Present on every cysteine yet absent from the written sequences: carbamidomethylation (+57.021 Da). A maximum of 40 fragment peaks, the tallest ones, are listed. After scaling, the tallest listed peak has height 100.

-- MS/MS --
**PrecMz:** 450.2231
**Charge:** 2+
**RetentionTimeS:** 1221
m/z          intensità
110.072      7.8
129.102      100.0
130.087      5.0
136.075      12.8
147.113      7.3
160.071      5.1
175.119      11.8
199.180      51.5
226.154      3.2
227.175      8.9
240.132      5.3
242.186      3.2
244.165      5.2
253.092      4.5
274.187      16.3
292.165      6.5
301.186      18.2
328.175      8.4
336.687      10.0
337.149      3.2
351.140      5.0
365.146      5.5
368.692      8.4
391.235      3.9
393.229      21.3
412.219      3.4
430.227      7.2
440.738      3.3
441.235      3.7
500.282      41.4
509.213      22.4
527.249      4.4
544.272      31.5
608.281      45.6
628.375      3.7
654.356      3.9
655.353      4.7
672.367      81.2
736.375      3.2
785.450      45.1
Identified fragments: 175.119 (y1+ +R) | 509.213 (y4+ +SSC) | 608.281 (y5+ +V) | 736.375 (y6+ +K) | 368.692 (y6++) | 292.165 (b2+ +YK) | 391.235 (b3+ +V) | 136.075 (imm(Y))
Leading candidate: YKVSSCR
ID confidence: 95%
Mods: only the fixed ones | Formula: C37H62N12O12S | Theoretical neutral mass: 898.4331 Da | Share of listed intensity explained: 18% | Backbone bonds with an ion: 4 of 6 | Source protein: Integrin beta-2 (Itgb2, P11835) | Location: 29-35 | Species: Mus musculus | Observed mass: 898.432 Da

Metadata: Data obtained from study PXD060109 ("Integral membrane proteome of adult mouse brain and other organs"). The biological source of the sample is Mus musculus. Recorded for this sample: genotype: wild type; material: spleen; extract: integral membrane fraction (carbonate-extracted); time: adult. Proteolysis: trypsin.